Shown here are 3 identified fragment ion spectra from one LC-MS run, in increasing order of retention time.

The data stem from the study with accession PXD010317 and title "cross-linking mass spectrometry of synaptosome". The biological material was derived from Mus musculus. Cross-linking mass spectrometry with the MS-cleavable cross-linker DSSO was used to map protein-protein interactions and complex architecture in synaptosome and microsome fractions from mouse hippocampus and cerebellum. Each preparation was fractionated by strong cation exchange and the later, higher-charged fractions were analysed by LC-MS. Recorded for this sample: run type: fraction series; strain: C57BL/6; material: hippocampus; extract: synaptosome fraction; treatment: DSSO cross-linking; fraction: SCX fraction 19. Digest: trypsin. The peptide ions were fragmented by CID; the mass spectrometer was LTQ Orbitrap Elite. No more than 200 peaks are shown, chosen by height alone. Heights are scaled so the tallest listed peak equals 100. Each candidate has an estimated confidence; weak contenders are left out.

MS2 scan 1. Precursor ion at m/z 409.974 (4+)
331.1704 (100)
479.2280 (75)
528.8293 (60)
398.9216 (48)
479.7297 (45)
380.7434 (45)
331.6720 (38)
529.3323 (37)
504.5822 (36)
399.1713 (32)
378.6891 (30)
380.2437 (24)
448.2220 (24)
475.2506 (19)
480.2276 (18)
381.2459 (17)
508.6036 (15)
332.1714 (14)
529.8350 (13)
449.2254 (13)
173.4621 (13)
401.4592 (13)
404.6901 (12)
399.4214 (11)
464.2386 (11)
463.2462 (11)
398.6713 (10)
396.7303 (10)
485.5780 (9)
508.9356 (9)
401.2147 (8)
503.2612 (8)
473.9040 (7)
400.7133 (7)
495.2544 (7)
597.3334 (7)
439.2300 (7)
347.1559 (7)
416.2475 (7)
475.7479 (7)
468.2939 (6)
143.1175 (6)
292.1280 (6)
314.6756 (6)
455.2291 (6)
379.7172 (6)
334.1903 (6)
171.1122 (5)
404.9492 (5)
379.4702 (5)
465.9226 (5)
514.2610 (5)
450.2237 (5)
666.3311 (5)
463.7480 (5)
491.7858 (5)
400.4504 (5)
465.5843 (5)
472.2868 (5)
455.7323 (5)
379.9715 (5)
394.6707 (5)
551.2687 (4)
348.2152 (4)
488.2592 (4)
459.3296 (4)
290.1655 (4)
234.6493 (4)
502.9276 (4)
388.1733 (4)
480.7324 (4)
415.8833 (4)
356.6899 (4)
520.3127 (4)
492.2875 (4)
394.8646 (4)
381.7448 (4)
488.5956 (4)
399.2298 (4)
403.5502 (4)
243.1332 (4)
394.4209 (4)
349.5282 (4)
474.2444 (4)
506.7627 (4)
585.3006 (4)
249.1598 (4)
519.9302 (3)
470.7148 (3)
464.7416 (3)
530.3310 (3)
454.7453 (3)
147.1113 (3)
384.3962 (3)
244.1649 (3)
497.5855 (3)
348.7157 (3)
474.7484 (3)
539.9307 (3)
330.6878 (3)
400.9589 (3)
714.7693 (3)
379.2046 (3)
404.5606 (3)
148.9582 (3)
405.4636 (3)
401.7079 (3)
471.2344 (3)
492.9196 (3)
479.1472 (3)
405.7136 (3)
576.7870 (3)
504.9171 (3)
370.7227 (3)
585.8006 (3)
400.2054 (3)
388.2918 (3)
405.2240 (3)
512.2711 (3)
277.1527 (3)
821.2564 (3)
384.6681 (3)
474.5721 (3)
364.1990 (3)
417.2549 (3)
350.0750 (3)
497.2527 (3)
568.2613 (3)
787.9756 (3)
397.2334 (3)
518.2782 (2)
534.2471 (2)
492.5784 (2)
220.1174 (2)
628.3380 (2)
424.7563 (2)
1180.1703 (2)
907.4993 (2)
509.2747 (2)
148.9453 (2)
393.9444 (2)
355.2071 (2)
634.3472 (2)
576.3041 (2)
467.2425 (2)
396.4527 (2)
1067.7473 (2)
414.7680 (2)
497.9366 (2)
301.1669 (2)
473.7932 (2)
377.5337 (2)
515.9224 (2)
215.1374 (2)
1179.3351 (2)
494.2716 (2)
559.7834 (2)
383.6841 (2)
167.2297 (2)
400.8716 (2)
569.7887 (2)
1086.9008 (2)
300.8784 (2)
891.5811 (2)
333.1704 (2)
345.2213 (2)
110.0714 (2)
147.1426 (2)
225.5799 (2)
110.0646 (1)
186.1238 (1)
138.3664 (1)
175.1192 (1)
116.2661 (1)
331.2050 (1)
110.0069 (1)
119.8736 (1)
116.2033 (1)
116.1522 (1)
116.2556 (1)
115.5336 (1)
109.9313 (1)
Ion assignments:
110.0714,Imm-H
147.1113,y1
215.1374,a2
220.1174,b4-NH3^2
234.6493,y4^2
243.1332,b2
290.1655,y5-H2O^2
355.2071,y3
356.6899,b6^2
399.2298,b3
405.4636,parent-H2O^4
405.7136,parent-NH3^4
439.2300,b4-NH3
454.7453,y8-NH3^2
455.2291,b8-H2O^2
455.7323,b8-H2O^2 isotope
464.2386,b8^2
464.7416,b8^2 isotope
465.5843,y12^3
465.9226,y12^3 isotope
468.2939,y4
497.5855,b13^3
508.6036,y13^3
508.9356,y13^3 isotope
509.2747,y13^3 2nd isotope
512.2711,b9-NH3^2
518.2782,y9-H2O^2
576.7870,b10-NH3^2
585.3006,b10^2
585.8006,b10^2 isotope
597.3334,y5
907.4993,y8-H2O
Rank 1: LERGQQQSLELAHK - very likely
Backbone bonds with an ion: 9 of 13 | Protein's organism: Mus musculus | Order not shown by the fragments: G4-Q6, Q7-S8, A12-H13

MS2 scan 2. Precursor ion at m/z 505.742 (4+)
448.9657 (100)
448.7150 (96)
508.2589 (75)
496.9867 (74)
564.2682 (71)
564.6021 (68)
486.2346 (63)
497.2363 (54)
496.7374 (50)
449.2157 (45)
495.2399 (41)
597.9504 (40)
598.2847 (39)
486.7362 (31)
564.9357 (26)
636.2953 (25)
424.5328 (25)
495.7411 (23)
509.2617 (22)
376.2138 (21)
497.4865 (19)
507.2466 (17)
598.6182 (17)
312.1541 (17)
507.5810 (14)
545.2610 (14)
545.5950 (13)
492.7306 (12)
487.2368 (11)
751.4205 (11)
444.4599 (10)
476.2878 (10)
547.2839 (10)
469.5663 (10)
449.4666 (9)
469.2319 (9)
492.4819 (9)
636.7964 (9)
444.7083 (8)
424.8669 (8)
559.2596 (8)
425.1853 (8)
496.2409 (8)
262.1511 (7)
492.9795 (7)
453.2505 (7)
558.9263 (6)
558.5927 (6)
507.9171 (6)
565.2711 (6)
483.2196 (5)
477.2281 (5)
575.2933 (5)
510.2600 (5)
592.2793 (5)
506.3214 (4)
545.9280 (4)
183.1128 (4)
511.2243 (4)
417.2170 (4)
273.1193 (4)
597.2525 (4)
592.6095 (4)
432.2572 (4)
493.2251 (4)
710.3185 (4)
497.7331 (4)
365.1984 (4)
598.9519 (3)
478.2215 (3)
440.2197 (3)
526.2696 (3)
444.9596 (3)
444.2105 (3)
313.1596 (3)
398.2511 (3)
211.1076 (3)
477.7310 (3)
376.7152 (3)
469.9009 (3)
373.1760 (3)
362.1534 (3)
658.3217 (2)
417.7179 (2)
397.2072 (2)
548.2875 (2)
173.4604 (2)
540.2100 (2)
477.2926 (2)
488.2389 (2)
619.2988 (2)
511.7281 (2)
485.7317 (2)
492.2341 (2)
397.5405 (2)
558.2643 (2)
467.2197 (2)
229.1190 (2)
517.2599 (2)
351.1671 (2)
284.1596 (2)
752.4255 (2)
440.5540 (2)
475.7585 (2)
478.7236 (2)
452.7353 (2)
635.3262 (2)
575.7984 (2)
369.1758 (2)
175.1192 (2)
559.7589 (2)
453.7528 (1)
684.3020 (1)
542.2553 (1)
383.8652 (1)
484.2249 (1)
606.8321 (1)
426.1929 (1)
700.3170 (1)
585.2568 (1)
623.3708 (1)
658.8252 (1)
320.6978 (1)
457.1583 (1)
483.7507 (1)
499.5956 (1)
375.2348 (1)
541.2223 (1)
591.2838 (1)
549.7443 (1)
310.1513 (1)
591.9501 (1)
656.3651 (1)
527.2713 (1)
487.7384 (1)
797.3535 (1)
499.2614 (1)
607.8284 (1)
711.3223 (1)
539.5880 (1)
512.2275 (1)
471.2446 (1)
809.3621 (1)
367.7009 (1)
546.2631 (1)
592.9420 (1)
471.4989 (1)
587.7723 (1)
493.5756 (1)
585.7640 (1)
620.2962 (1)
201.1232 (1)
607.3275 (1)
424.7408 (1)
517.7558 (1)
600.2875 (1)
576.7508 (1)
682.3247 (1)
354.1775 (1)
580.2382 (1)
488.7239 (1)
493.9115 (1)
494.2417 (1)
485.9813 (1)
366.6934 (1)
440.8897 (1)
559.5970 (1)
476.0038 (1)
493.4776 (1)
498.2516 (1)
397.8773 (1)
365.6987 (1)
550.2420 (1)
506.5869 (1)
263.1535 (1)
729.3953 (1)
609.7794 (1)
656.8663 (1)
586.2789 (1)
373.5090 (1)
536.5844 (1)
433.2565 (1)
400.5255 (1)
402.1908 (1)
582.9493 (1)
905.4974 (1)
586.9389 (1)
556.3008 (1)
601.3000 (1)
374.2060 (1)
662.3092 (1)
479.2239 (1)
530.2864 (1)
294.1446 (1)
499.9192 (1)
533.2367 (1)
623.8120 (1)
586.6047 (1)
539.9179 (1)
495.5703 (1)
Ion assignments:
175.1192,y1
201.1232,a2
211.1076,b2-H2O
229.1190,b2
273.1193,int(TGN)
310.1513,y5^2
312.1541,b3-H2O
313.1596,b3-H2O isotope
366.6934,y6^2
369.1758,b4-H2O
397.2072,y10^3
397.5405,y10^3 isotope
397.8773,y10^3 2nd isotope
417.2170,y7^2
417.7179,y7^2 isotope
440.2197,y11^3
440.5540,y11^3 isotope
440.8897,y11^3 2nd isotope
448.7150,y16^4
448.9657,y16^4 isotope
449.2157,y16^4 2nd isotope
449.4666,y16^4 3rd isotope
452.7353,y8^2
469.2319,y12^3
469.5663,y12^3 isotope
469.9009,y12^3 2nd isotope
483.2196,b5-H2O
484.2249,b5-H2O isotope
486.2346,int(EREA)
487.2368,int(EREA) isotope
488.2389,int(EREA) 2nd isotope
517.2599,y9^2
545.2610,y14^3
545.5950,y14^3 isotope
545.9280,y14^3 2nd isotope
546.2631,y14^3 3rd isotope
549.7443,b10-H2O^2
550.2420,b10-H2O^2 isotope
564.2682,y15^3
564.6021,y15^3 isotope
564.9357,y15^3 2nd isotope
565.2711,y15^3 3rd isotope
585.2568,b11-H2O^2
585.7640,b11-H2O^2 isotope
597.9504,y16^3
598.2847,y16^3 isotope
598.6182,y16^3 2nd isotope
598.9519,y16^3 3rd isotope
619.2988,y5
620.2962,y5 isotope
684.3020,b7-H2O
Rank 1: EVTGNNSEREATLGSHYR - near certain
Backbone bonds with an ion: 12 of 17 | Protein's organism: Mus musculus | Order not shown by the fragments: E1-V2, G14-Y17

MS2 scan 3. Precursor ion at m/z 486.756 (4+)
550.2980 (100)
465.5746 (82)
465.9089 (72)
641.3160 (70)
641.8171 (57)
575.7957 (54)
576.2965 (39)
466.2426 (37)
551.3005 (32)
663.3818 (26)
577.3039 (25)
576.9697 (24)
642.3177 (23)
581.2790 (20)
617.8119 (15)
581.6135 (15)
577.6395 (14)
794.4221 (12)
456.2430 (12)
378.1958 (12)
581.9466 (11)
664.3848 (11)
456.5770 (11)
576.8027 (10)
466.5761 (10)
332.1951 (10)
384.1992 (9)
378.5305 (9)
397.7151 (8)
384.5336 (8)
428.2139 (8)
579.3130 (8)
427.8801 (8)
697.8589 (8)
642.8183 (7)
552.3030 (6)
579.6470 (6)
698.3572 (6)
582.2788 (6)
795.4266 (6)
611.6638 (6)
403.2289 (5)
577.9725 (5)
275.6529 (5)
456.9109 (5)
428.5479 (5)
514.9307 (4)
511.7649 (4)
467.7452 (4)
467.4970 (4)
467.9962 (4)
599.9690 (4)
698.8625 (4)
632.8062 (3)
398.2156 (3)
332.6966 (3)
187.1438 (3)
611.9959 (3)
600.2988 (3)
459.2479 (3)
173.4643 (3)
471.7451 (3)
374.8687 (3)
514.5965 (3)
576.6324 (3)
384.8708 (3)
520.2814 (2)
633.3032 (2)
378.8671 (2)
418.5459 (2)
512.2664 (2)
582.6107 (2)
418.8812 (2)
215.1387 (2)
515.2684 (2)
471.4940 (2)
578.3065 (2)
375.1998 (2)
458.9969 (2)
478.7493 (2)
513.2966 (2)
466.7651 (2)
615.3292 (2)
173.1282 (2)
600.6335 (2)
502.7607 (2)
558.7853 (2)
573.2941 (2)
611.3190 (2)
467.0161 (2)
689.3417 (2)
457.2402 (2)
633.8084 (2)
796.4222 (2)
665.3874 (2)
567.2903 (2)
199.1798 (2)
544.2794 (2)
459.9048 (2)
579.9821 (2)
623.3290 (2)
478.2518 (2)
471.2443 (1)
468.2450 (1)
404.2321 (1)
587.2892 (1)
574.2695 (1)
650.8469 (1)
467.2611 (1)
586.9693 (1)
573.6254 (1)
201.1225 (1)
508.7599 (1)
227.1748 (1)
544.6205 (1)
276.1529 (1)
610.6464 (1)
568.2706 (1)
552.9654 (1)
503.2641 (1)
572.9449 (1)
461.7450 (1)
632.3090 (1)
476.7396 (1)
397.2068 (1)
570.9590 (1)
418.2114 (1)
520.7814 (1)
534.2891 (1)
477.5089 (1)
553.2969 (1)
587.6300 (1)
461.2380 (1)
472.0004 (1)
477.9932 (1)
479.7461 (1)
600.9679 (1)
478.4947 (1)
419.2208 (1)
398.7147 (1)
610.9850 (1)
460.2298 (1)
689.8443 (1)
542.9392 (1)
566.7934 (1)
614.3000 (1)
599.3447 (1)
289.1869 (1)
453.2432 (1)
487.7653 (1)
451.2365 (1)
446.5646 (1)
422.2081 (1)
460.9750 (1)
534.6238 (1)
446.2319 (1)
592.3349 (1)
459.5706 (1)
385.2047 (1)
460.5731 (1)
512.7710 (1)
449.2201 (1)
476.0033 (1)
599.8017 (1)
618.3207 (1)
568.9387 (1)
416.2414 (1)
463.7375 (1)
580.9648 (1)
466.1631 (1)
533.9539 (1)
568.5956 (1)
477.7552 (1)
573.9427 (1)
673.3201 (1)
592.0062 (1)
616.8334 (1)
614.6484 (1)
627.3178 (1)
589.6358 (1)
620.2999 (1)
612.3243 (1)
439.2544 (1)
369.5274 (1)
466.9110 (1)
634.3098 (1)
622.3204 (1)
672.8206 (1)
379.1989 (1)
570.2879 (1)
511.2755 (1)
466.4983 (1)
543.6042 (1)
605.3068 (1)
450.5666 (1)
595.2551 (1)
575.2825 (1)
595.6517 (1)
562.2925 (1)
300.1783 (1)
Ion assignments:
201.1225,y2-NH3
275.6529,y5^2
276.1529,y5^2 isotope
289.1869,y3
332.1951,y6^2
332.6966,y6^2 isotope
375.1998,int(IFN)
384.1992,b11^3
384.5336,b11^3 isotope
384.8708,b11^3 2nd isotope
385.2047,b11^3 3rd isotope
397.7151,y7^2
398.2156,y7^2 isotope
398.7147,y7^2 2nd isotope
403.2289,y4
404.2321,y4 isotope
427.8801,b12^3
428.2139,b12^3 isotope
428.5479,b12^3 2nd isotope
461.2380,b9^2
461.7450,y8^2
465.5746,b13^3
465.9089,b13^3 isotope
466.2426,b13^3 2nd isotope
466.5761,b13^3 3rd isotope
502.7607,b10-H2O^2
503.2641,b10-H2O^2 isotope
511.7649,b10^2
512.2664,b10^2 isotope
512.7710,b10^2 2nd isotope
514.5965,b14^3
514.9307,b14^3 isotope
515.2684,b14^3 2nd isotope
550.2980,y5
551.3005,y5 isotope
552.3030,y5 2nd isotope
566.7934,b11-H2O^2
572.9449,y16^3
575.7957,b11^2
576.2965,b11^2 isotope
576.8027,b11^2 2nd isotope
599.9690,b17^3
600.2988,b17^3 isotope
600.6335,b17^3 2nd isotope
600.9679,b17^3 3rd isotope
632.3090,b12-H2O^2
632.8062,b12-NH3^2
633.3032,b12-NH3^2 isotope
633.8084,b12-NH3^2 2nd isotope
634.3098,b12-NH3^2 3rd isotope
641.3160,b12^2
641.8171,b12^2 isotope
642.3177,b12^2 2nd isotope
642.8183,b12^2 3rd isotope
663.3818,y6
664.3848,y6 isotope
665.3874,y6 2nd isotope
689.3417,b13-NH3^2
689.8443,b13-NH3^2 isotope
697.8589,b13^2
698.3572,b13^2 isotope
698.8625,b13^2 2nd isotope
794.4221,y7
795.4266,y7 isotope
Rank 1: VKLPSHSDGTQMIFNAAK - very likely
Backbone bonds with an ion: 9 of 17 | Protein's organism: Mus musculus | Order not shown by the fragments: V1-K2, L3-G9